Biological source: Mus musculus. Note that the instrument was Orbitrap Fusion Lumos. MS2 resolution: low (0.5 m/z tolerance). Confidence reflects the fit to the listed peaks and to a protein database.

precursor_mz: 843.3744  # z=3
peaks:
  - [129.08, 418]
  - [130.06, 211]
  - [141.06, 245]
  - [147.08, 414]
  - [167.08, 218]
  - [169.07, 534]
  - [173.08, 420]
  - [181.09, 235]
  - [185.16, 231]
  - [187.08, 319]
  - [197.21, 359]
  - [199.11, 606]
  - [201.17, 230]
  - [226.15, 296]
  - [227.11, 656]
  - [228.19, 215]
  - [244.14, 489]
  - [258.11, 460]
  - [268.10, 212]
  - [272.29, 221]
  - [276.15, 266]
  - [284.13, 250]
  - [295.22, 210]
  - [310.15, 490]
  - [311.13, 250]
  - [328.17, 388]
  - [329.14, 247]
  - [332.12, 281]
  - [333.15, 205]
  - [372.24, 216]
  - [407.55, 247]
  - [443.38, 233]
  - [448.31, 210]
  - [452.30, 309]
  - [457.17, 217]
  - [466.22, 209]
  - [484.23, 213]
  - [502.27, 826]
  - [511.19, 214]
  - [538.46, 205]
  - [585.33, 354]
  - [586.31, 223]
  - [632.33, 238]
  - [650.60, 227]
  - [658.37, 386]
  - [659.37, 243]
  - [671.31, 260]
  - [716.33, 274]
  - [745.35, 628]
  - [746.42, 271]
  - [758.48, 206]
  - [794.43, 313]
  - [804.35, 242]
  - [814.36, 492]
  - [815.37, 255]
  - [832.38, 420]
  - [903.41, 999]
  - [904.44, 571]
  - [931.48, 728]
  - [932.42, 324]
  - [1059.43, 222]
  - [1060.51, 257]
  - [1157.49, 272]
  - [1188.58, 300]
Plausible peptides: {"KRDEESSVPETIDDLMT[Phospho]PEEK": "95%", "KRDEESSVPET[Phospho]IDDLMTPEEK": "5%"}
The fragments leave the site open.
Chemical formula: C101H167N26O45PS
Mass error: -0.9 ppm
Intensity explained: 34%
Cleavages seen: 9 of 20
Protein match: Intermembrane lipid transfer protein VPS13C (Vps13c, Q8BX70)
Protein positions: 484-504
Organism: Mus musculus
Precursor neutral mass: 2527.101 Da
Assignments for the leading candidate:
y1 147.08
y2 276.15
y4 502.27
y6 814.36
y9 1157.49
b5 658.37
b6 745.35
b7 832.38
b8 931.48
b8++ 466.22
y1-H2O 129.08
y4-H2O 484.23
y5-H3PO4 585.33
y6-H3PO4 716.33
y9-H3PO4 1059.43
b2-NH3 268.10
b4-H2O 511.19
a3 372.24
b6 iso1 746.42
b8 iso1 932.42